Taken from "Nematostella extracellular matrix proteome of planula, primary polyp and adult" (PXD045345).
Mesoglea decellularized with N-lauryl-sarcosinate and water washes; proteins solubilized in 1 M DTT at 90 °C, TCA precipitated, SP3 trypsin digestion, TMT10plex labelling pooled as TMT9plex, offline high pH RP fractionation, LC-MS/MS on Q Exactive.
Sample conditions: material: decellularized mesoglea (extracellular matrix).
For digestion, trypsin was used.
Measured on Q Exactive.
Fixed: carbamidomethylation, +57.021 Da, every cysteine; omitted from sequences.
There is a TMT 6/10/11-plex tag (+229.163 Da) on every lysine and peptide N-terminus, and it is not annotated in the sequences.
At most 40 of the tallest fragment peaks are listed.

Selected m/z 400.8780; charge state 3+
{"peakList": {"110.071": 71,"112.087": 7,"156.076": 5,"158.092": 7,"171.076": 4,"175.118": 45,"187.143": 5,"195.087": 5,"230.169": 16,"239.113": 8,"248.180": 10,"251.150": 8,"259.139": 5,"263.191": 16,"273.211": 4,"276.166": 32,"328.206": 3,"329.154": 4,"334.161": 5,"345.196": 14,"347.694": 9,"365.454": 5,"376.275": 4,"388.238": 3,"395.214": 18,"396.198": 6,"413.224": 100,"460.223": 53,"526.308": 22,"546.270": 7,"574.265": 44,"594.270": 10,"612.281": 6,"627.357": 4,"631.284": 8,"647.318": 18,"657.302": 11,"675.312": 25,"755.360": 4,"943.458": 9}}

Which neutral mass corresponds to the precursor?
Neutral mass: 1199.612 Da; formula: (m/z − 1.00728) × 3.

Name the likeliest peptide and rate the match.
DDNTLHTR [99%]

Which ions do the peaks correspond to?
H immonium 110.07; R-NH3 immonium 112.09; y1-NH3 158.09; y1 175.12; cleaved tag 230.17; int(HT) 239.11; int(LH) 251.15; y2-NH3 259.14; y2 276.17; b1 345.20; y3-H2O 395.21; y3-NH3 396.20; y3 413.22; b2 460.22; y4 526.31; a3 546.27; b3 574.27; y5 627.36; a4 647.32; b4-H2O 657.30; b4 675.31